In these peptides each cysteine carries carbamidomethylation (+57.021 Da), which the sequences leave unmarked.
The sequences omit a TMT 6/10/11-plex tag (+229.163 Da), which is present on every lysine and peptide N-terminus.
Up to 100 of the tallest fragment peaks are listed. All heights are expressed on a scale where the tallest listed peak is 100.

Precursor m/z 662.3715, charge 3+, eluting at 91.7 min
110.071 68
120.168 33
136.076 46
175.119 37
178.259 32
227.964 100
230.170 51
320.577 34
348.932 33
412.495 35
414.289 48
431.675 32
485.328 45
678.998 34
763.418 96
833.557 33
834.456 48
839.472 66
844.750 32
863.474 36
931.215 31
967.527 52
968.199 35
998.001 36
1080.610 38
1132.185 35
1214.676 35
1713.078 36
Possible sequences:
* IAAYDAALQSVEHVLR - very high
Chemical formula: C86[13C]4H146N23[15N]O26 | Monoisotopic mass: 1984.0945 Da | Mass error: -0.9 ppm | Intensity explained: 48% | Cleavages seen: 8 of 15 | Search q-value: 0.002 | From protein: peptidylprolyl isomerase (zda, Q7K3D4) | Organism: Drosophila melanogaster
Fragment ions:
- 110.07: imm(H)
- 136.08: imm(Y)
- 175.12: y1
- 230.17: whole tag
- 414.29: b2
- 485.33: b3
- 763.42: b5
- 834.46: b6
- 839.47: y7
- 967.53: y8
- 1080.61: y9

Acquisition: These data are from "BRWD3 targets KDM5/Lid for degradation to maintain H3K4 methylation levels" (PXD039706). Sample: Drosophila melanogaster. Experimental condition: material: embryos; time: 18-24 h after egg laying; extract: anti-HA immunoprecipitation; mixed conditions: BRWD3-HA IP and Oregon-R control IP, 3 replicates each. For digestion, trypsin was used. MS2 spectra: HCD, acquired on Orbitrap Fusion.